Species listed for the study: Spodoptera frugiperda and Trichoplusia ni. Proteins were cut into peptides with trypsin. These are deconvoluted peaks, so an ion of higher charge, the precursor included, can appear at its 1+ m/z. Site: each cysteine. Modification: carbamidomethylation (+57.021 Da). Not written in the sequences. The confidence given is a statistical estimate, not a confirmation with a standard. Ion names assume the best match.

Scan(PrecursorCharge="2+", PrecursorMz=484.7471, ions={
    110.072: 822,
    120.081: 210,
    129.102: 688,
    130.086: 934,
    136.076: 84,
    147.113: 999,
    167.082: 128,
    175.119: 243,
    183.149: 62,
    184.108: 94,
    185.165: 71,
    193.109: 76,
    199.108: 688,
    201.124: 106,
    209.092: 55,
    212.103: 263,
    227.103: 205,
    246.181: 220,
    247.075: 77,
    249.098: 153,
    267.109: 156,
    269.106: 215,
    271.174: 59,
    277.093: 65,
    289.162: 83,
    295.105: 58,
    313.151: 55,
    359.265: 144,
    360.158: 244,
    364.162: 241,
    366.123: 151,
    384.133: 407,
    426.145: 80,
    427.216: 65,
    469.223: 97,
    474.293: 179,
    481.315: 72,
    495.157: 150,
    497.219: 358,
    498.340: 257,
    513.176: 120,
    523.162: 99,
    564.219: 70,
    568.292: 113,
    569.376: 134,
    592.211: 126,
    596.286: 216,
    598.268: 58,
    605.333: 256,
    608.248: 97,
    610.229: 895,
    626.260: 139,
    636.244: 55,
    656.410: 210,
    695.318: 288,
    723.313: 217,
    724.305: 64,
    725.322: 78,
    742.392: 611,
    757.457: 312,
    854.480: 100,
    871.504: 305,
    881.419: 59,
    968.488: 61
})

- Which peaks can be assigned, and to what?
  {"147.11": "y1 +K", "246.18": "y2 +V", "359.27": "y3 +L", "474.29": "y4 +D", "605.33": "y5 +M", "742.39": "y6 +H", "227.10": "b2 +PE", "364.16": "b3 +H", "610.23": "b5 +MD", "723.31": "b6 +L", "129.10": "y1-H2O", "130.09": "y1-NH3", "427.22": "y7-H2O++", "209.09": "b2-H2O", "199.11": "a2", "695.32": "a6", "968.49": "p", "247.08": "MD internal", "249.10": "EH-H2O internal", "267.11": "EH internal", "269.11": "HM internal", "360.16": "MDL internal", "384.13": "HMD internal", "497.22": "HMDL internal", "513.18": "EHMD internal", "110.07": "H immonium"}

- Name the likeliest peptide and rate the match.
  - PEHMDLVK (0.99)